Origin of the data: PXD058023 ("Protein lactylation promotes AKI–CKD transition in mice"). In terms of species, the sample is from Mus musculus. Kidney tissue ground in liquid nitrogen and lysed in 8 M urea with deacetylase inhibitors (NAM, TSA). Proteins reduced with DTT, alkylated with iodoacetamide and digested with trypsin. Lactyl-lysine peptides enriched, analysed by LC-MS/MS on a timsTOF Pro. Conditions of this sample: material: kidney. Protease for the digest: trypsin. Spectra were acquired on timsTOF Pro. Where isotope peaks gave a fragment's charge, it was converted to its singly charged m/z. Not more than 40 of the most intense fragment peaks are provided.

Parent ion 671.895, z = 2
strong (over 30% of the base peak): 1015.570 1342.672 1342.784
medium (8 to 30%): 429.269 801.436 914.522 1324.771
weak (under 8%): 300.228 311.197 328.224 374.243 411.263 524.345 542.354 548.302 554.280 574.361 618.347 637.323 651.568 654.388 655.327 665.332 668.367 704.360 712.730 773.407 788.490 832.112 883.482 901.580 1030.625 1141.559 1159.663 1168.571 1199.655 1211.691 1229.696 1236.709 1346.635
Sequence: LK[hydroxyisobutyryl]TLPDEVLTK, strong
Modifications: hydroxyisobutyrylation on K2 | Formula: C61H107N13O20 | Cleavages seen: 5 of 10 | From protein: Apoptosis inhibitor 5 (Api5, O35841) | Order taken from the database: P5-E7, V8-K11
Labelled peaks: a2 (300.228), b2-NH3 (311.197), b2 (328.224), b3-H2O (411.263), b3 (429.269), b4-H2O (524.345), b4 (542.354), int(PDEVL) (554.280), int(PDEVLT) (655.327), y7 (801.436), b7 (883.482), y8 (914.522), y9 (1015.570), y10-H2O (1211.691), y10 (1229.696), p (1342.784)